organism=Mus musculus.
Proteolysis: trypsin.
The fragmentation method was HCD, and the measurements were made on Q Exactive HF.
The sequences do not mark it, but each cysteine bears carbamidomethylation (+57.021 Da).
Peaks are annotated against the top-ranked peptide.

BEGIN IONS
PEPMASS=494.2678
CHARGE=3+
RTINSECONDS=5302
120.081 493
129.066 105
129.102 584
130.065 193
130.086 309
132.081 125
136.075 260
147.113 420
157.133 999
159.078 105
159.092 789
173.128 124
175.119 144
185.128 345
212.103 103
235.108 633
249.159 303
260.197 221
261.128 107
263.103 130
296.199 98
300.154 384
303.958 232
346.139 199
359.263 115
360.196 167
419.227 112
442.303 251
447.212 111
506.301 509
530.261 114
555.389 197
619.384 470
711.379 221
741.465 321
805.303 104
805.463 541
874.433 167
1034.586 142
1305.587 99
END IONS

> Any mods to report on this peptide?
Yes (oxidation on M9).

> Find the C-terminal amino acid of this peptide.
The residue is lysine (K).

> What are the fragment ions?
{"147.113": "y1 +K", "260.197": "y2 +L", "359.263": "y3 +V", "506.301": "y4 +M[Oxidation]", "619.384": "y5 +L", "805.463": "y6 +W", "185.128": "b2 +AL", "300.154": "b3 +D", "129.102": "y1-H2O", "130.086": "y1-NH3", "442.303": "y4-CH4SO", "555.389": "y5-CH4SO", "741.465": "y6-CH4SO", "530.261": "b5-H2O", "157.133": "a2", "235.108": "internal-DF-CO", "261.128": "internal-LM[Oxidation]", "263.103": "internal-DF", "360.196": "internal-LM[Oxidation]V", "120.081": "imm F", "159.092": "imm W"}

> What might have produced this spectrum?
ALDFTQWLM[Oxidation]VLK
P(correct): 99%